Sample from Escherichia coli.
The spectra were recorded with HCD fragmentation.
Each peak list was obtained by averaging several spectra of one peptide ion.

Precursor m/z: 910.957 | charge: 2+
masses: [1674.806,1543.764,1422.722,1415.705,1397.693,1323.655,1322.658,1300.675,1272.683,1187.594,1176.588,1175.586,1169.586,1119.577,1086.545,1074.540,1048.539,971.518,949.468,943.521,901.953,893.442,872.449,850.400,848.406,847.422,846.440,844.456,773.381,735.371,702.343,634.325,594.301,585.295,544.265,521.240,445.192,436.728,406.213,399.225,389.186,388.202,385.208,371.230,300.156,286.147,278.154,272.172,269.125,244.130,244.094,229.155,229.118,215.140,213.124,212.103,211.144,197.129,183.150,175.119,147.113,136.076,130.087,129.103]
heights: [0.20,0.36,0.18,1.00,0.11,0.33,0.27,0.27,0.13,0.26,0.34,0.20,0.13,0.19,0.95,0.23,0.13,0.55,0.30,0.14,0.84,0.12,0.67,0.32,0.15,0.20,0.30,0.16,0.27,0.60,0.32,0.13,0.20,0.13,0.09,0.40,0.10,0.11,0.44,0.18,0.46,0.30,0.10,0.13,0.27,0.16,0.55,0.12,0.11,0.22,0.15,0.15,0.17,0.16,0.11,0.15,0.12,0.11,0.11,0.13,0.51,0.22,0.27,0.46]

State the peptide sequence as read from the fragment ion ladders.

Precursor at m/z 910.957 and 2+, hence neutral mass 1819.899 Da.

y series, C-terminal residue first, counted from water plus a proton (19.018):
y1 147.113: +128.095 = K
y2 278.154: +131.041 = M
y3 406.213: +128.059 = Q
y4 521.240: +115.027 = D
y5 634.325: +113.085 = L/I
y6 735.371: +101.046 = T
y7 850.400: +115.029 = D
y8 949.468: +99.068 = V
y9 1048.539: +99.071 = V
y10 1119.577: +71.038 = A
Last y -> MH+ (whole peptide): 701.33 = a gap, left open

The b-ion series, read from the N-terminus, with a start of 1.007 (one proton):
b ion 702.343: +701.336 = a gap, left open
b ion 773.381: +71.038 = A
b ion 872.449: +99.068 = V
b ion 971.518: +99.069 = V
b ion 1086.545: +115.027 = D
b ion 1187.594: +101.049 = T
b ion 1300.675: +113.081 = L/I
b ion 1415.705: +115.030 = D
b ion 1543.764: +128.059 = Q
b ion 1674.806: +131.042 = M
Interval from the last b ion to the full peptide (MH+ less H2O): 128.09 = K

These steps get as far as <gap 701.336>AVVDTLDQMK, leaving the gaps open. L = Leu or Ile.

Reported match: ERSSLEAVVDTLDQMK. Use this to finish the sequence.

ERSSLE accounts for the 701.336 gap (calc. 701.334).
Its calculated mass is 1819.899 Da, and the precursor gives 1819.899.

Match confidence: almost certain
Explained peaks: 129.103 y(1)-H2O, 130.087 y(1)-NH3, 147.113 y(1), 197.129 TL-H2O internal, 215.140 TL internal, 229.118 LD internal, 244.094 DQ internal, 269.125 b(2)-NH3, 278.154 y(2), 300.156 EAV internal, 385.208 AVVD internal, 388.202 y(3)-H2O, 389.186 y(3)-NH3, 399.225 EAVV internal, 406.213 y(3), 436.728 b(8)^2, 445.192 DTLD internal, 521.240 y(4), 585.295 b(11)-H2O^2, 594.301 b(11)^2, 634.325 y(5), 702.343 b(6), 735.371 y(6), 773.381 b(7), 844.456 a(8), 846.440 y(15)^2, 850.400 y(7), 872.449 b(8), 901.953 parent-H2O^2, 943.521 a(9), 949.468 y(8), 971.518 b(9), 1048.539 y(9), 1086.545 b(10), 1119.577 y(10), 1169.586 b(11)-H2O, 1187.594 b(11), 1272.683 a(12), 1300.675 b(12), 1397.693 b(13)-H2O, 1415.705 b(13), 1543.764 b(14), 1674.806 b(15)